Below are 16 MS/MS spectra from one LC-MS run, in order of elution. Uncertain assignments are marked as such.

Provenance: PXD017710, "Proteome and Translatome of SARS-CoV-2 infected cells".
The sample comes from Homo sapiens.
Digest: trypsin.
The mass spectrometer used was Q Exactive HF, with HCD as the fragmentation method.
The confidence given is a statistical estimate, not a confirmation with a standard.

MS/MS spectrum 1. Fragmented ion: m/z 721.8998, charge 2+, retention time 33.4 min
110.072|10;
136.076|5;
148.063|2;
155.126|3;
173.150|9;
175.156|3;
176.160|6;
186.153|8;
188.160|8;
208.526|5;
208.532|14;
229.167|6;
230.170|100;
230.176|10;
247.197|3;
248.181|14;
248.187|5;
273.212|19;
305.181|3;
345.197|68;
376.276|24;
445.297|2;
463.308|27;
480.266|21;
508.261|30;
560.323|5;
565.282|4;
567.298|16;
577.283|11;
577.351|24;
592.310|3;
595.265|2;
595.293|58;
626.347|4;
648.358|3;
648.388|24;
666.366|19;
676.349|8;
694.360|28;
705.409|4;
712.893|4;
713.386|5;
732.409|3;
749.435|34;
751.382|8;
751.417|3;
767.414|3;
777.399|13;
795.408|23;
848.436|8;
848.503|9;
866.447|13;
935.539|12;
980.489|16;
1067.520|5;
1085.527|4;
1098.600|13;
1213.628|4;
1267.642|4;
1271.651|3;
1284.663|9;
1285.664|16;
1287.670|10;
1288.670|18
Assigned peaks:
tag ion 230.17
b1 345.20
b3 595.29
y5 749.44
b2 508.26
b4 694.36
y2 463.31
y3 577.35
y4 648.39
y1 376.28
b5 795.41
a2 480.27
a4 666.37
b7 980.49
a3 567.30
b5-H2O 777.40
b6 866.45
y8 1098.60
y7 935.54
b3-H2O 577.28
y6 848.50
b4-H2O 676.35
b6-H2O 848.44
b8 1067.52
imm(Y) 136.08
y3-NH3 560.32
prec-NH3++ 713.39
prec-H2O++ 712.89
a5 767.41
y5-NH3 732.41
y2-H2O 445.30
Peptide call: (+229.16)-DYSVTANSK(+229.16)
Confidence in the match: 0.99
Runners-up: none
Elemental formula: C57[13C]8H105N13[15N]2O21; Cleavages seen: 8 of 8; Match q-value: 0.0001

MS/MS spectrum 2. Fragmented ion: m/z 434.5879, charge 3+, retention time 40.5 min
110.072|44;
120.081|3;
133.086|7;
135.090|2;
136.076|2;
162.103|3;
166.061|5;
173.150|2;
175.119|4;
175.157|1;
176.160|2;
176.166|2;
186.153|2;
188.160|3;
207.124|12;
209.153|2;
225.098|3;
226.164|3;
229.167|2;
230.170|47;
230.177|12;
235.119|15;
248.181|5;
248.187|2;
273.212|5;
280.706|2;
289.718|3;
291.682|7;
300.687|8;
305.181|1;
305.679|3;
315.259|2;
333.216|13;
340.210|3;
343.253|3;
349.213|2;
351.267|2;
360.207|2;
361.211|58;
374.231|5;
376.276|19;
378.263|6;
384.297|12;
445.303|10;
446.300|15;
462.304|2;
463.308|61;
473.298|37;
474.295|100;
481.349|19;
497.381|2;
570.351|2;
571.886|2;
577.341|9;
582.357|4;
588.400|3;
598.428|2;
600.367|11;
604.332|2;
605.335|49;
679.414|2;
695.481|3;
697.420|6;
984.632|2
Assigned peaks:
b2 474.30
y2 463.31
b1 361.21
b3 605.34
tag ion 230.17
imm(H) 110.07
y1 376.28
a2 446.30
int(PH) 235.12
a1 333.22
int(PH-CO) 207.12
y3 600.37
a3 577.34
y3++ 300.69
y3-H2O++ 291.68
y4 697.42
y3-H2O 582.36
int(HS) 225.10
y4-H2O++ 340.21
y4-H2O 679.41
y4++ 349.21
Peptide call: (+229.16)-MLMPHSK(+229.16)
Confidence in the match: 0.99
Runners-up: none
Elemental formula: C52[13C]8H102N12[15N]2O13S2; Cleavages seen: 6 of 6; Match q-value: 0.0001

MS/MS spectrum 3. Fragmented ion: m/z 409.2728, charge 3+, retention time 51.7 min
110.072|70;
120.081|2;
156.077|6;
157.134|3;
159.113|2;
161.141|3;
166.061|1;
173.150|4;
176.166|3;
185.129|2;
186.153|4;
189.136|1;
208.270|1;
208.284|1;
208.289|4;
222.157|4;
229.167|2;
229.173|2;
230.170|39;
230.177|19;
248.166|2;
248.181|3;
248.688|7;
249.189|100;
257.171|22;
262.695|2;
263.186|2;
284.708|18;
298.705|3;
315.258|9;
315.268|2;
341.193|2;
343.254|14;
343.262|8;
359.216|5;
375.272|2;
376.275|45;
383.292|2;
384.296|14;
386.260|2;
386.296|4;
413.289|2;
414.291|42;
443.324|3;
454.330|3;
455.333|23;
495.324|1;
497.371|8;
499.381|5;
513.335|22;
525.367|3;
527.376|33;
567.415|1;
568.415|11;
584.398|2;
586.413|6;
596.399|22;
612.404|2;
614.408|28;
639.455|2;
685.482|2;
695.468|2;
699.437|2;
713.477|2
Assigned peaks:
imm(H) 110.07
y1 376.28
b2 414.29
tag ion 230.17
b3 527.38
b4 614.41
b4-H2O 596.40
y2 513.34
y2++ 257.17
b1 343.25
a1 315.26
a4 586.41
a3 499.38
a2 386.30
int(AL-CO) 157.13
b5-H2O 695.47
a5 685.48
int(AL) 185.13
b5 713.48
y3 612.40
y4 699.44
y2-H2O 495.32
Peptide call: (+229.16)-IALSVHK(+229.16)
Confidence in the match: 0.99
Runners-up: none
Elemental formula: C51[13C]8H102N12[15N]2O13; Cleavages seen: 6 of 6; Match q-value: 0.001

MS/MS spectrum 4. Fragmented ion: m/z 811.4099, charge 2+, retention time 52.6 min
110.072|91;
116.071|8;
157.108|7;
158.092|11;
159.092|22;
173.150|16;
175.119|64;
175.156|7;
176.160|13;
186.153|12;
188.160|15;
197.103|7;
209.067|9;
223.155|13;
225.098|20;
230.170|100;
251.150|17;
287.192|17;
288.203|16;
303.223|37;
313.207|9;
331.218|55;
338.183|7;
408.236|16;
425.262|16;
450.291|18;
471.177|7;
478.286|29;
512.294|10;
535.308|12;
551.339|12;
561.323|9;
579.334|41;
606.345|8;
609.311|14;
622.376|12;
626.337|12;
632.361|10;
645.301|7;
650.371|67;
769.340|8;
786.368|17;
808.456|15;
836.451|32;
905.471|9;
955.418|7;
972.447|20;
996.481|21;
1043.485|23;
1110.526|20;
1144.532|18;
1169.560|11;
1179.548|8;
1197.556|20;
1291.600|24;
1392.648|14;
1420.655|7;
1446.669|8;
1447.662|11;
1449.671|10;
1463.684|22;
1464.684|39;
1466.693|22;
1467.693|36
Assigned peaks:
tag ion 230.17
imm(H) 110.07
b4 650.37
y1 175.12
b1 331.22
b3 579.33
a1 303.22
b5 836.45
b2 478.29
y10 1291.60
y8 1043.49
imm(W) 159.09
b6 996.48
b7 1110.53
b8 1197.56
int(SH) 225.10
y7 972.45
a2 450.29
y9 1144.53
int(HL) 251.15
y6 786.37
y3-NH3 408.24
y2 288.20
y3 425.26
a5 808.46
y5-NH3 609.31
int(HL-CO) 223.16
y5 626.34
a4 622.38
a3 551.34
a8 1169.56
y1-NH3 158.09
b4-H2O 632.36
y4 512.29
b3-H2O 561.32
b8-H2O 1179.55
y6-NH3 769.34
int(SHL) 338.18
y1-H2O 157.11
int(SH-CO) 197.10
y7-NH3 955.42
Peptide call: (+229.16)-TFTAWC(+57.02)NSHLR
Confidence in the match: 0.99
Runners-up: none
Elemental formula: C69[13C]4H109N20[15N]O19S; Cleavages seen: 10 of 10; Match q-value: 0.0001

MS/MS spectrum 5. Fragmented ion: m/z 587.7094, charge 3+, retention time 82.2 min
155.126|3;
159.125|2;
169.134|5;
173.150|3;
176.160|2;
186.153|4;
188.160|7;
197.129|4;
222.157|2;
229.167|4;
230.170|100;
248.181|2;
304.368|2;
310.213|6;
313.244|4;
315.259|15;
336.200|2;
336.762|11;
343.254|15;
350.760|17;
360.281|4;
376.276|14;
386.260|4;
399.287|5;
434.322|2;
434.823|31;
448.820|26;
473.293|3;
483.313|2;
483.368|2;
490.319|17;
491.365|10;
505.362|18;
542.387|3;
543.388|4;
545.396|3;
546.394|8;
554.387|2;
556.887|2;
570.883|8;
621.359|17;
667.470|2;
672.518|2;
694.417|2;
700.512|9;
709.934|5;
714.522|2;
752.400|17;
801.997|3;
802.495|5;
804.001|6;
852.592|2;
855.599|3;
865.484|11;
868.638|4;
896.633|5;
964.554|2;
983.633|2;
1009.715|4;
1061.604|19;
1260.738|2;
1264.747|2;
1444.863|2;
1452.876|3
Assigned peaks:
tag ion 230.17
b4++ 448.82
y7 1061.60
b5++ 505.36
y2 490.32
y3 621.36
b2++ 350.76
y4 752.40
a1 315.26
b1 343.25
y1 376.28
y5 865.48
b2 700.51
b6++ 570.88
int(PVL) 310.21
int(PV-CO) 169.13
y8++ 709.93
b4 896.63
b3++ 399.29
int(PV) 197.13
b5 1009.72
a4 868.64
y2-NH3 473.29
a2 672.52
y6 964.55
int(K(+229.16)PV) 554.39
int(K(+229.16)PVL) 667.47
Peptide call: (+229.16)-IK(+229.16)PVLMMNK(+229.16)
Confidence in the match: 0.99
Runners-up: none
Elemental formula: C72[13C]12H148N15[15N]3O17S2; Cleavages seen: 8 of 8; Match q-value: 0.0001

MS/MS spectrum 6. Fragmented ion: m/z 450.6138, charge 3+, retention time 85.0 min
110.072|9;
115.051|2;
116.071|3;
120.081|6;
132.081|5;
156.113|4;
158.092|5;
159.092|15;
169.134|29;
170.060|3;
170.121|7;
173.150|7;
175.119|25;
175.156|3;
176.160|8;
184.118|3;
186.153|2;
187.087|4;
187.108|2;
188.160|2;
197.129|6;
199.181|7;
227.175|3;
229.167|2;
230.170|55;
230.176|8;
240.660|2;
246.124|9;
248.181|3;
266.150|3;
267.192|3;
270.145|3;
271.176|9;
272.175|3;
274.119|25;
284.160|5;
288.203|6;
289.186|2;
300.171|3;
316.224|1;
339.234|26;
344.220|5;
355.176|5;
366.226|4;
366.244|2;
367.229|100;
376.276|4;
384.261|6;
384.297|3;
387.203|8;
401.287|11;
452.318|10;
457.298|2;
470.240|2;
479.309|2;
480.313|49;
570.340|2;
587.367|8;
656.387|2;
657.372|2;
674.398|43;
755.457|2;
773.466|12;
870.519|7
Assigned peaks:
b1 367.23
tag ion 230.17
b2 480.31
y5 674.40
int(PV-CO) 169.13
a1 339.23
int(SW) 274.12
y1 175.12
imm(W) 159.09
y6 773.47
y3 401.29
a2 452.32
y2-NH3 271.18
imm(H) 110.07
int(SW-CO) 246.12
y4 587.37
int(SWL) 387.20
y7 870.52
int(LI-CO) 199.18
int(PV) 197.13
y2 288.20
y3-NH3 384.26
int(PVS) 284.16
y1-NH3 158.09
int(WL) 300.17
int(LI) 227.18
b1++ 184.12
int(PVS-H2O) 266.15
int(WL-CO) 272.18
y5-H2O 656.39
b3++ 289.19
y6-H2O 755.46
int(PVSW) 470.24
int(VS) 187.11
y5-NH3 657.37
y4-NH3 570.34
b2++ 240.66
Peptide call: (+229.16)-HIPVSWLIR
Confidence in the match: 0.99
Runners-up: none
Elemental formula: C62[13C]4H105N16[15N]O13; Cleavages seen: 8 of 8; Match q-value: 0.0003

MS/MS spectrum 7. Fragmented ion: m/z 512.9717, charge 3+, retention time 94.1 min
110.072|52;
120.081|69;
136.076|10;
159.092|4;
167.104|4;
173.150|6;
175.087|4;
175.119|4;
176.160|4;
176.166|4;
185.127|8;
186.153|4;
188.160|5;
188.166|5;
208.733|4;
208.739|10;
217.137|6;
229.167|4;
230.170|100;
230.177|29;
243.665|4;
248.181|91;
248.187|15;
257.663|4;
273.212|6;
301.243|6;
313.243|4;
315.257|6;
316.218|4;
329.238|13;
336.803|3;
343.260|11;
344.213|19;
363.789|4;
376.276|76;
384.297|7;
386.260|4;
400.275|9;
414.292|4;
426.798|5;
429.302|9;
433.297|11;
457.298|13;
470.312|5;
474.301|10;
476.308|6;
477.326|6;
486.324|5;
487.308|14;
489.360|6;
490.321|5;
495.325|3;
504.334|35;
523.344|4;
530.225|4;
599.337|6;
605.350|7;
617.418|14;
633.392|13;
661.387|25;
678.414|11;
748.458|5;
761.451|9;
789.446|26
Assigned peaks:
tag ion 230.17
y1 376.28
imm(F) 120.08
y2 504.33
b5 789.45
b4 661.39
b1 344.21
y3 617.42
y2-NH3 487.31
a4 633.39
b2 457.30
a5 761.45
a2 429.30
y4 748.46
a3 486.32
a1 316.22
Peptide call: (+229.16)-NLGFQMLQK(+229.16)
Confidence in the match: 0.99
Runners-up: none
Elemental formula: C64[13C]8H119N15[15N]2O17S; Cleavages seen: 7 of 8; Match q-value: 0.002

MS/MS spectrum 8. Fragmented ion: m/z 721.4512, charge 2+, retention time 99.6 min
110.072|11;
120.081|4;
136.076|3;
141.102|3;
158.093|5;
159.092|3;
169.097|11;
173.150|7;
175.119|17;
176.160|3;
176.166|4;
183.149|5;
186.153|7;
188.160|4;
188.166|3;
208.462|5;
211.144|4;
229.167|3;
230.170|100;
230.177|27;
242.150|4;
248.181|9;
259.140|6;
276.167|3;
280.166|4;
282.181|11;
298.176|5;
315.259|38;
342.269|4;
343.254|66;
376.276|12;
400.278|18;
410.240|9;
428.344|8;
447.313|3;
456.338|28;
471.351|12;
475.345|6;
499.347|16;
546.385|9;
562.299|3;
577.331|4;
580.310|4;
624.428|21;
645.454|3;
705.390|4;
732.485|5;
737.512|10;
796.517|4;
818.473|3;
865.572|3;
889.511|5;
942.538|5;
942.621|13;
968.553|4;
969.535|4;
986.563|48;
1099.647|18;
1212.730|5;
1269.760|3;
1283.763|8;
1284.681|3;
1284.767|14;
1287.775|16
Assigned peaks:
tag ion 230.17
b1 343.25
y9 986.56
a1 315.26
b2 456.34
b4 624.43
y10 1099.65
y1 175.12
int(PA) 169.10
int(LPA) 282.18
b5 737.51
int(PALQ) 410.24
a2 428.34
y2-NH3 259.14
y8 889.51
y1-NH3 158.09
int(LP-CO) 183.15
int(LP) 211.14
y5 577.33
int(LQ) 242.15
y5-H2O++ 280.17
y6 705.39
y9-NH3 969.54
y9-H2O 968.55
y2 276.17
y7 818.47
int(PA-CO) 141.10
b6 865.57
Peptide call: (+229.16)-LLPALQSTITR
Confidence in the match: 0.99
Runners-up: none
Elemental formula: C62[13C]4H117N16[15N]O18; Cleavages seen: 8 of 10; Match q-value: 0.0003

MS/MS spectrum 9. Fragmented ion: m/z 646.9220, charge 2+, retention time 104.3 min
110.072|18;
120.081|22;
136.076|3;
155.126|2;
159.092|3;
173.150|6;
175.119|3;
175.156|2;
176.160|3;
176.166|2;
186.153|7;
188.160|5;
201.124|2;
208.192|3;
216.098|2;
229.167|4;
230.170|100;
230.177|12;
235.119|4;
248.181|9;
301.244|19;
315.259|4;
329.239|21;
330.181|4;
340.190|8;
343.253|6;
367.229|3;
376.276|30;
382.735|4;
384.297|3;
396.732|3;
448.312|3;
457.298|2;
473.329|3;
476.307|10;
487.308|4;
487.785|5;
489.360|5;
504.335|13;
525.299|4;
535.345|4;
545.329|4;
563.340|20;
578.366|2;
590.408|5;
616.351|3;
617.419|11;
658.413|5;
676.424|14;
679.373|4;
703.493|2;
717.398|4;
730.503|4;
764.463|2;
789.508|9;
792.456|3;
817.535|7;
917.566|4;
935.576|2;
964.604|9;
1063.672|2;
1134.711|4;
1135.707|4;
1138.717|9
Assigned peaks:
tag ion 230.17
y1 376.28
imm(F) 120.08
b1 329.24
b3 563.34
a1 301.24
b4 676.42
y2 504.34
y3 617.42
b2 476.31
y6 964.60
b5 789.51
y5 817.54
b4-H2O 658.41
y4 730.50
b3-H2O 545.33
y2-NH3 487.31
a3 535.35
b6 917.57
a2 448.31
int(SL) 201.12
Peptide call: (+229.16)-VFSLLQK(+229.16)
Confidence in the match: 0.99
Runners-up: none
Elemental formula: C56[13C]8H107N11[15N]2O14; Cleavages seen: 6 of 6; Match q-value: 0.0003

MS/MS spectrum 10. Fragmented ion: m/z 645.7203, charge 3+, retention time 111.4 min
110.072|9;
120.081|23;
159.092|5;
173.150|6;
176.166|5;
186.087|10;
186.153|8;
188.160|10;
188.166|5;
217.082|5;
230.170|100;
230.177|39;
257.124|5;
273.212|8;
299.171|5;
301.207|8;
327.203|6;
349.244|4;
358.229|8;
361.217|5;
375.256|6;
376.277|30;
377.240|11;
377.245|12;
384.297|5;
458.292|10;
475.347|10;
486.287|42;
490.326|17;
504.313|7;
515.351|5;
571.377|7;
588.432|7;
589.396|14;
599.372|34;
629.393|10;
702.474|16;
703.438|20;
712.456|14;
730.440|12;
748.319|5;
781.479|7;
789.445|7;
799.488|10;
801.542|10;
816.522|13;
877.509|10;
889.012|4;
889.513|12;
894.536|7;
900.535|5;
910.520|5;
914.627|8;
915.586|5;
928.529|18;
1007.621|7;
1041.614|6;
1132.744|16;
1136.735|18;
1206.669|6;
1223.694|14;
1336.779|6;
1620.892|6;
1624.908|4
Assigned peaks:
tag ion 230.17
b3 486.29
b4 599.37
y1 376.28
imm(F) 120.08
b7 928.53
y8 1223.69
b5 712.46
y4-NH3 730.44
y5-NH3 877.51
a3 458.29
y3-NH3 629.39
b6 799.49
b1 301.21
b2 358.23
a1 273.21
y5 894.54
a4 571.38
y6++ 504.31
y6 1007.62
b6-H2O 781.48
y9 1336.78
b8 1041.61
y8-NH3 1206.67
a7 900.54
int(GQL) 299.17
y2-NH3 515.35
b7-H2O 910.52
Peptide call: (+229.16)-AGQLLSELFTNRK(+229.16)
Confidence in the match: 0.80
Runners-up: (+229.16)-AGQLISELFTNRK(+229.16) (confidence 0.20)
I/L variants: identical fragment masses.

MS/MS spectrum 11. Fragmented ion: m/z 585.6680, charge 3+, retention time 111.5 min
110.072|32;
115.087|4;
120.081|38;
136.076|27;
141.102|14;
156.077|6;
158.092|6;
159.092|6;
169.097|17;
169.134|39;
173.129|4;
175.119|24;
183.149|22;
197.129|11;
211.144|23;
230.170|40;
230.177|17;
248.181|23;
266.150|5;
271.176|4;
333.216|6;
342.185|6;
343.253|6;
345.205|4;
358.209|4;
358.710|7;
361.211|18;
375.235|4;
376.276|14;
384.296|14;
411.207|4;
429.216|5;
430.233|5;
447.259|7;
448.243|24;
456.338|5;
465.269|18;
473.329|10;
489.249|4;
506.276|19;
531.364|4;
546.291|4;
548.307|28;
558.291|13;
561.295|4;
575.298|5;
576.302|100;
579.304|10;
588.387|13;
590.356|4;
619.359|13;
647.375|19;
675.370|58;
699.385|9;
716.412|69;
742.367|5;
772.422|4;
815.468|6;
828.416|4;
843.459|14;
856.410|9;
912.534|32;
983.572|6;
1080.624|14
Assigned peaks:
b3 576.30
y6 716.41
b4 675.37
tag ion 230.17
int(VP-CO) 169.13
y8 912.53
a3 548.31
b2 448.24
y1 175.12
int(PL) 211.14
int(PL-CO) 183.15
a4 647.38
y4 506.28
b1 361.21
int(PA) 169.10
y10 1080.62
int(PA-CO) 141.10
b6 843.46
y5 619.36
b3-H2O 558.29
int(VP) 197.13
y6-NH3 699.39
y6++ 358.71
a1 333.22
y1-NH3 158.09
a6 815.47
int(PLM) 342.19
y9 983.57
b2-H2O 430.23
int(PLMS) 429.22
int(PAP) 266.15
y2-NH3 271.18
y3 375.24
y3-NH3 358.21
y4-NH3 489.25
b5 772.42
Peptide call: (+229.16)-MSQVPAPVPLMSLR
Confidence in the match: 0.99
Runners-up: none
Elemental formula: C75[13C]4H136N19[15N]O20S2; Cleavages seen: 11 of 13; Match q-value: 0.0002

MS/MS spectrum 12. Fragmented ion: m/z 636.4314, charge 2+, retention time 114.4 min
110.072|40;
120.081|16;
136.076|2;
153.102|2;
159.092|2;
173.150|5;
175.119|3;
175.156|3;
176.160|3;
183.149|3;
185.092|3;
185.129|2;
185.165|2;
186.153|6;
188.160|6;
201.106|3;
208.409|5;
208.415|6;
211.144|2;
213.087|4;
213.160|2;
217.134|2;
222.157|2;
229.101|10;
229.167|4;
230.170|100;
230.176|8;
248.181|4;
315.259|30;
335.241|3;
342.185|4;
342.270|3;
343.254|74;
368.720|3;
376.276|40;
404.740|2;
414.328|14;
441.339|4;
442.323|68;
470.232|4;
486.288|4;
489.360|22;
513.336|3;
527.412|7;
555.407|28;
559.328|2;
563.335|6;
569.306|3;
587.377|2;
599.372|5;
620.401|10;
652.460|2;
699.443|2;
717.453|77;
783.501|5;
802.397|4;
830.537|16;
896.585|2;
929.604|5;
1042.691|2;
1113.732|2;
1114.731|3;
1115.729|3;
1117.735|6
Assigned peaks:
tag ion 230.17
y4 717.45
b1 343.25
b2 442.32
y1 376.28
a1 315.26
b3 555.41
y2 489.36
y5 830.54
a2 414.33
int(PM) 229.10
y3 620.40
a3 527.41
b5 783.50
y6 929.60
int(LPM) 342.19
int(PM-CO) 201.11
int(LP-CO) 183.15
b4 652.46
int(LP) 211.14
b6 896.59
y4-H2O 699.44
int(VL-CO) 185.17
int(VL) 213.16
Peptide call: (+229.16)-LVLPMIK(+229.16)
Confidence in the match: 0.99
Runners-up: none
Elemental formula: C55[13C]8H112N10[15N]2O12S; Cleavages seen: 6 of 6; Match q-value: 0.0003

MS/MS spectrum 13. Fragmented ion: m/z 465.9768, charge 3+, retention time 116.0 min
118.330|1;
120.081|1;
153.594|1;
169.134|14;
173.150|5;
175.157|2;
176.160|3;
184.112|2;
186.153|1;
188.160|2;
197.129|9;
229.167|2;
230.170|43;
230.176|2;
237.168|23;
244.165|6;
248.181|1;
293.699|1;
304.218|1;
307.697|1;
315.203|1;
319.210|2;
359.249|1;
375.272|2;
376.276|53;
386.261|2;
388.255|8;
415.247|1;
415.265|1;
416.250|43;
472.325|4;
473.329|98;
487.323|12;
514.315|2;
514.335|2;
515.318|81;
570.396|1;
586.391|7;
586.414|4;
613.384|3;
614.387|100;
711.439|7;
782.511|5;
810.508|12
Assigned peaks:
b3 614.39
y2 473.33
b2 515.32
y1 376.28
b1 416.25
tag ion 230.17
y2++ 237.17
int(VP-CO) 169.13
b5 810.51
a2 487.32
int(VP) 197.13
a1 388.26
a3 586.39
b4 711.44
a5 782.51
y3 586.41
y1-NH3 359.25
Peptide call: (+229.16)-WVVPVLPK(+229.16)
Confidence in the match: 0.99
Runners-up: none
Elemental formula: C64[13C]8H116N12[15N]2O13; Cleavages seen: 7 of 7; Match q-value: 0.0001

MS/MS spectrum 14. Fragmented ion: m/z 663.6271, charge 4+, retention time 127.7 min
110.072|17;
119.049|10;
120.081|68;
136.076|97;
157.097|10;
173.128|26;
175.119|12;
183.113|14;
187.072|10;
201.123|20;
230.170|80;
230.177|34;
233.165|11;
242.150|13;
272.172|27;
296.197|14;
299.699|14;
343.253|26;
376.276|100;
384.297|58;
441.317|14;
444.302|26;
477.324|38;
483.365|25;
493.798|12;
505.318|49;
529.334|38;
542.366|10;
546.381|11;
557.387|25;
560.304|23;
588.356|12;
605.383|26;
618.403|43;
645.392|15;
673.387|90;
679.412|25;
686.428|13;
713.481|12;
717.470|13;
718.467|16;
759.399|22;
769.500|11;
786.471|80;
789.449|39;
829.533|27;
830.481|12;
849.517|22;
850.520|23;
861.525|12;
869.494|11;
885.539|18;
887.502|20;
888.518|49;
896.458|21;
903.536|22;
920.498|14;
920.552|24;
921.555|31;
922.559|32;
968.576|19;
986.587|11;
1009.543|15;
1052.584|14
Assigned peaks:
tag ion 230.17
y2 272.17
b2 444.30
b3 557.39
y7 759.40
y8 896.46
b7 887.50
imm(H) 110.07
y9 1009.54
b4 686.43
y1 175.12
b6 830.48
b7-H2O 869.49
Peptide call: (+229.16)-TLLEGSGLESIISIIHSSLAEPR
Confidence in the match: 0.90
Runners-up: none
Elemental formula: C114[13C]4H200N29[15N]O38; Cleavages seen: 10 of 22; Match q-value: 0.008

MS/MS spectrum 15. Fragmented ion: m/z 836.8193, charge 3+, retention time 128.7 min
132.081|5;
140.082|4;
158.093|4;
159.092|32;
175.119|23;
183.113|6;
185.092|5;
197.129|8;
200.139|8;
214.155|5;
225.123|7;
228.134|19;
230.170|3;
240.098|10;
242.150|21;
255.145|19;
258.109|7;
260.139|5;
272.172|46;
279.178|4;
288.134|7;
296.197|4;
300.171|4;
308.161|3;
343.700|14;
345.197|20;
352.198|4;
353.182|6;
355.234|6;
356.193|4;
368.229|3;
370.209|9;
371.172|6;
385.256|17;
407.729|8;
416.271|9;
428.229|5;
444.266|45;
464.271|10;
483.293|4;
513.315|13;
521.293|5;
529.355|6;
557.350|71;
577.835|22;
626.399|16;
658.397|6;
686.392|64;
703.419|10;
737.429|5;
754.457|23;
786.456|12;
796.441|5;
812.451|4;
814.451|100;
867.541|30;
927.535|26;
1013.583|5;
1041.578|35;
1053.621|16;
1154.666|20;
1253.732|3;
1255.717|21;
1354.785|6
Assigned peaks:
b5 814.45
b3 557.35
b4 686.39
y2 272.17
b2 444.27
b7 1041.58
imm(W) 159.09
y7 867.54
b6 927.54
y1 175.12
y6 754.46
y9++ 577.84
y10 1255.72
int(QL) 242.15
b1 345.20
b8 1154.67
y2-NH3 255.15
int(LN) 228.13
y3 385.26
y5 626.40
y8 1053.62
y4 513.32
a5 786.46
int(EQ-H2O) 240.10
a2 416.27
int(QLQ) 370.21
int(LN-CO) 200.14
int(EQ) 258.11
int(TW) 288.13
b10 1354.79
a4 658.40
a3 529.36
int(LQL) 355.23
int(QL-CO) 214.16
int(WLQ) 428.23
b5-H2O 796.44
y6-NH3 737.43
a7 1013.58
int(TW-CO) 260.14
y1-NH3 158.09
int(LQLQ) 483.29
int(QLN) 356.19
int(WL) 300.17
b9 1253.73
tag ion 230.17
y3-NH3 368.23
Peptide call: (+229.16)-DVIEQLNLVTTWLQLQIPR
Confidence in the match: 0.99
Runners-up: none
Elemental formula: C112[13C]4H191N28[15N]O32; Cleavages seen: 18 of 18; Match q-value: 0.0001

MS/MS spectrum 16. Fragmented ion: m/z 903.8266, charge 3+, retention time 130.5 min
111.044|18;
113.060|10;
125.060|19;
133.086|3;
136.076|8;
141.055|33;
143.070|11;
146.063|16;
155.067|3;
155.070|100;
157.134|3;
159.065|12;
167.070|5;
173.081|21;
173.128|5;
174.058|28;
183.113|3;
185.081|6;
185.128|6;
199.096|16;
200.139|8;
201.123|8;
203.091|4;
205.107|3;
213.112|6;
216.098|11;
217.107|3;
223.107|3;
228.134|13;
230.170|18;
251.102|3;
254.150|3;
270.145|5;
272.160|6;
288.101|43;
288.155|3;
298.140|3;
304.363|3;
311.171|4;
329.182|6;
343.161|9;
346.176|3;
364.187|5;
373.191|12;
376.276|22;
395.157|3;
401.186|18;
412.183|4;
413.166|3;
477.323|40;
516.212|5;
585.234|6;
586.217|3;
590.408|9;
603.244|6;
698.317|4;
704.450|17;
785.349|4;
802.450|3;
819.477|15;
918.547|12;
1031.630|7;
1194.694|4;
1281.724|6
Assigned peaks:
b2 288.10
y2 477.32
b1 174.06
y1 376.28
tag ion 230.17
b3 401.19
y4 704.45
a1 146.06
y5 819.48
int(NL) 228.13
y6 918.55
a3 373.19
int(SQ) 216.10
y3 590.41
int(NLD) 343.16
int(NL-CO) 200.14
int(SL) 201.12
imm(Y) 136.08
y7 1031.63
b5-H2O 585.23
y9 1281.72
int(SLA) 272.16
int(LSQ) 329.18
b5 603.24
int(LA) 185.13
int(SLS-H2O) 270.15
b4 516.21
int(SL-CO) 173.13
int(ISY) 364.19
b7-H2O 785.35
b6-H2O 698.32
y8 1194.69
int(LSQ-H2O) 311.17
int(SL-H2O) 183.11
int(SLA-H2O) 254.15
y5-NH3 802.45
int(LA-CO) 157.13
int(SY-CO) 223.11
int(ISY-H2O) 346.18
int(SLS) 288.16
int(SY) 251.10
b5-NH3 586.22
Peptide call: (+42.01)-MNLDSLSLALSQISYLVDNLTK(+229.16)
Confidence in the match: 0.99
Runners-up: none
Elemental formula: C117[13C]4H202N27[15N]O39S; Cleavages seen: 14 of 21; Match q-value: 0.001